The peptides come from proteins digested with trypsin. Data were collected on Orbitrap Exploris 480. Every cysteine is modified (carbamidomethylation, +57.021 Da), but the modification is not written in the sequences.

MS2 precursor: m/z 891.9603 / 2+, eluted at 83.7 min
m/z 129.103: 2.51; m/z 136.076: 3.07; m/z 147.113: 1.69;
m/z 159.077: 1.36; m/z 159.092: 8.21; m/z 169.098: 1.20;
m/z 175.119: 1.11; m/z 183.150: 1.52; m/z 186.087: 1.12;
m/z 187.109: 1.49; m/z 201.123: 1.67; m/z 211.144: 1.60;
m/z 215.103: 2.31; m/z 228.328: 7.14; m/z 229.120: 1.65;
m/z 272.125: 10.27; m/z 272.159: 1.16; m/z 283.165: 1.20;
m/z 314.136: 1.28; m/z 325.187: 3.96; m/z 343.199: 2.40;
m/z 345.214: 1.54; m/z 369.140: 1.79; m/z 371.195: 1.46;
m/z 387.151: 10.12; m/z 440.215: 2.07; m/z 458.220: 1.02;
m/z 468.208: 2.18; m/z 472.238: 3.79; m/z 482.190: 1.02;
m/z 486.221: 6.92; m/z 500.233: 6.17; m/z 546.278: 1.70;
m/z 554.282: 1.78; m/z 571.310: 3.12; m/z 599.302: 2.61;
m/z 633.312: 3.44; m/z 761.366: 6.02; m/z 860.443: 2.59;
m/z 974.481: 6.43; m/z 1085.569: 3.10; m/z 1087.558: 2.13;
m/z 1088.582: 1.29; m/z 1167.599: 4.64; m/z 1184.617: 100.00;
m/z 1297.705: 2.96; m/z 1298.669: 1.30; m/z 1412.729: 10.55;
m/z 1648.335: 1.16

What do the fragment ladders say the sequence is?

In neutral form, the 2+ precursor at m/z 891.9603 has a mass of 1781.906 Da.

y series, read from the C-terminus, beginning at water plus a proton (19.018):
y1 175.119: +156.101 = R
y ion 546.278: +371.159 = residues not identified by this step
y ion 633.312: +87.034 = S
y ion 761.366: +128.054 = Q
y ion 860.443: +99.077 = V
y ion 974.481: +114.038 = N
y ion 1087.558: +113.077 = L/I
y ion 1184.617: +97.059 = P
y ion 1297.705: +113.088 = L/I
y ion 1412.729: +115.024 = D
The whole peptide (MH+) lies 370.18 above the last y ion, matching residues not identified by this step

b series, N-terminal end first, starting from the mass of a proton (1.007):
b2 215.103: +214.096 = a gap that fits D + V (order open)
b3 272.125: +57.022 = G
b4 371.195: +99.070 = V
b5 486.221: +115.026 = D
b6 599.302: +113.081 = L/I

These steps get as far as (214.096 Da)GVDLPLNVQS(371.159 Da)R, leaving the gaps open. Leu and Ile weigh the same, so both are written L.

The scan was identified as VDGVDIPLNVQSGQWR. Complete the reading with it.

VD weighs 214.095, for the gap of 214.096.
GQW weighs 371.159, for the gap of 371.159.
The peptide's calculated mass is 1781.906 Da.

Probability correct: 99%
Marked peaks:
- Imm-W, 159.09
- y1, 175.12
- internal IP-CO, 183.15
- internal GQ, 186.09
- a2, 187.11
- internal DI-CO, 201.12
- internal IP, 211.14
- b2, 215.10
- internal DI, 229.12
- b3, 272.13
- internal PLN, 325.19
- a4, 343.20
- b4, 371.20
- internal DGVD, 387.15
- b5-H2O, 468.21
- b5, 486.22
- y4, 546.28
- a6, 571.31
- b6, 599.30
- y5, 633.31
- y6, 761.37
- y7, 860.44
- y8, 974.48
- y9, 1087.56
- y10-NH3, 1167.60
- y10, 1184.62
- y11, 1297.71
- y12, 1412.73